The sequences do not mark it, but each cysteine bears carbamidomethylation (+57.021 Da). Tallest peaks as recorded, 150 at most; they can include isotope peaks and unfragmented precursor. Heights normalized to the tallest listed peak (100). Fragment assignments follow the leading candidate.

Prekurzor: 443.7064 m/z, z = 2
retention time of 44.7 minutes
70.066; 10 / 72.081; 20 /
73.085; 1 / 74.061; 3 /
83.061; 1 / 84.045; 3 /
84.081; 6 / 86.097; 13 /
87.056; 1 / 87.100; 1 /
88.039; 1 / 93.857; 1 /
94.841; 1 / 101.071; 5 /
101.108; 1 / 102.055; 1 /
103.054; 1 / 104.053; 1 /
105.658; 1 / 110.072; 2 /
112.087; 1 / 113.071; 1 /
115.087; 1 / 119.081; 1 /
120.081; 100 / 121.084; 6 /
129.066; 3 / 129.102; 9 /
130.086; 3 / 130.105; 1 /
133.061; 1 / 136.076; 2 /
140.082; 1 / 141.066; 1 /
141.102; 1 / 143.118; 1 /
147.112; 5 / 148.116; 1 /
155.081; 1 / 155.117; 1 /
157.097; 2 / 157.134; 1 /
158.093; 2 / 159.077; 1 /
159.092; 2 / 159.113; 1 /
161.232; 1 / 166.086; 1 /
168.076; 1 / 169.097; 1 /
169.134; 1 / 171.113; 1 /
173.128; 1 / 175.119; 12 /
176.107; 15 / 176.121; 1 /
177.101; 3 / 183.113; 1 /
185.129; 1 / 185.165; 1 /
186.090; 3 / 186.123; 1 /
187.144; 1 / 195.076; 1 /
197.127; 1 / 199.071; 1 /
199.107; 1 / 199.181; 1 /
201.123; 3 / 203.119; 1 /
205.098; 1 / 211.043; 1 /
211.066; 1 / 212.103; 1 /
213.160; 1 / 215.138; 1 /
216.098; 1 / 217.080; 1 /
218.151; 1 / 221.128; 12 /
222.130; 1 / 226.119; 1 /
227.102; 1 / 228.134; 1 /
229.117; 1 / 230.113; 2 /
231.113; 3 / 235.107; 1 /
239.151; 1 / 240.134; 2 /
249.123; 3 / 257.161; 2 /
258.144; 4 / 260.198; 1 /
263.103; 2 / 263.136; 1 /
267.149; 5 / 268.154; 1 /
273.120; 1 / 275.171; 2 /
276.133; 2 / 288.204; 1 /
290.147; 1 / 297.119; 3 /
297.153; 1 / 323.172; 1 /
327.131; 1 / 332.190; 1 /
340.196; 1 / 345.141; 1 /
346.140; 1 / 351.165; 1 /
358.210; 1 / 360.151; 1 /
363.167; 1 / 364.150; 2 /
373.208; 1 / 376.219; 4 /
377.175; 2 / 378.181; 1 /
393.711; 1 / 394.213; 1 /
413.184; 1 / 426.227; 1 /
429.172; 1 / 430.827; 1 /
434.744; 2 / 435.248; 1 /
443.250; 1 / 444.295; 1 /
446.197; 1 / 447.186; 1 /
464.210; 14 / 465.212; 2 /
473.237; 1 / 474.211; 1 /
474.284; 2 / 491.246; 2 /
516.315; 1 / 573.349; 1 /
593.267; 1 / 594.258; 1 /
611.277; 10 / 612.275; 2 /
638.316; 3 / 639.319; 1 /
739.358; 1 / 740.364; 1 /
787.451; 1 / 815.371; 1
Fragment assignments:
- y1, 175.12
- y2, 290.15
- y3, 377.18
- y4, 464.21
- y5, 611.28
- y7, 815.37
- b2, 129.07
- b3, 276.13
- y1-NH3, 158.09
- y2-NH3, 273.12
- y3-NH3, 360.15
- y4-H2O, 446.20
- y4-NH3, 447.19
- y5-H2O, 593.27
- a2, 101.07
- internal GF-CO, 177.10
- internal GF, 205.10
- internal FS, 235.11
- D immonium, 88.04
- R-NH3 immonium, 112.09
- F immonium, 120.08
- F immonium isotope, 121.08
- y1 isotope, 176.12
- y3 isotope, 378.18
- y4 isotope, 465.21
- y5 isotope, 612.28
Assignment: AGFFSSDR - 95%
Theoretical neutral mass: 885.3981 Da; Mass error: +0.2 ppm; Share of listed intensity explained: 46%; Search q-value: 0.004; Measured neutral mass: 885.398 Da; Order not fixed by the main ion series: none

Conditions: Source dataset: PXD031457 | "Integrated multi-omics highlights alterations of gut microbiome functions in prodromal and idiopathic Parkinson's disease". Sample conditions: organism: human gut metagenome; material: feces. Enzyme: trypsin. Tandem mass spectra were obtained on Q Exactive HF.